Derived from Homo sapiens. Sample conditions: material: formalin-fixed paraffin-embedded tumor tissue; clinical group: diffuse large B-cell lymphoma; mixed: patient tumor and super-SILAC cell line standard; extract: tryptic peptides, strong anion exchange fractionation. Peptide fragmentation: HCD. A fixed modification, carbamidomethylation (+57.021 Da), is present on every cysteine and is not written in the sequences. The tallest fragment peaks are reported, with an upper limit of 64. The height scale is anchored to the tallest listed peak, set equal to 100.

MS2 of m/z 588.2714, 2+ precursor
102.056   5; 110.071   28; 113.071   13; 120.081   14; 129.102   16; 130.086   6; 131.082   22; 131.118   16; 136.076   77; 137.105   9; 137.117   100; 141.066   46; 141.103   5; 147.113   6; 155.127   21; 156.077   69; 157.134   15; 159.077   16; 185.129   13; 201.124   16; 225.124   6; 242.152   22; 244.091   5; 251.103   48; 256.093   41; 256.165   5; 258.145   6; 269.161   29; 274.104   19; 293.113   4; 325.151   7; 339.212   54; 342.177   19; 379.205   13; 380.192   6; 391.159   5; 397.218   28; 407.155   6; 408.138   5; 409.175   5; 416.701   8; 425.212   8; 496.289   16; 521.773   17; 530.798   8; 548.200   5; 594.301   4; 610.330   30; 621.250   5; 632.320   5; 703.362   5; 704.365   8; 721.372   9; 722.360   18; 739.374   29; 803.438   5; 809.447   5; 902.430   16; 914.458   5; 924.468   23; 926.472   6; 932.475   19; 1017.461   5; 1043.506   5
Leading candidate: GTDYENVQIH [near certain]
PTMs: none
Formula: C50H74N14O19
Backbone bonds with an ion: 8 of 9
Protein match: Chromosome alignment-maintaining phosphoprotein 1 (CHAMP1, Q96JM3)
Position in protein: 23-32
Order not shown by the fragments: G1-T2
Explained peaks: {"102.056": "Imm-E", "110.071": "Imm-H", "131.082": "a(2)", "136.076": "Imm-Y", "141.066": "b(2)-H2O", "156.077": "y(1)", "159.077": "b(2)", "242.152": "QI internal", "244.091": "EN internal", "256.093": "b(3)-H2O", "269.161": "y(2)", "274.104": "b(3)", "293.113": "YE internal", "342.177": "NVQ internal", "380.192": "y(3)-NH3", "397.218": "y(3)", "407.155": "YEN internal", "408.138": "DYE internal", "496.289": "y(4)", "548.200": "b(5)-H2O", "610.330": "y(5)", "739.374": "y(6)", "902.430": "y(7)", "1017.461": "y(8)"}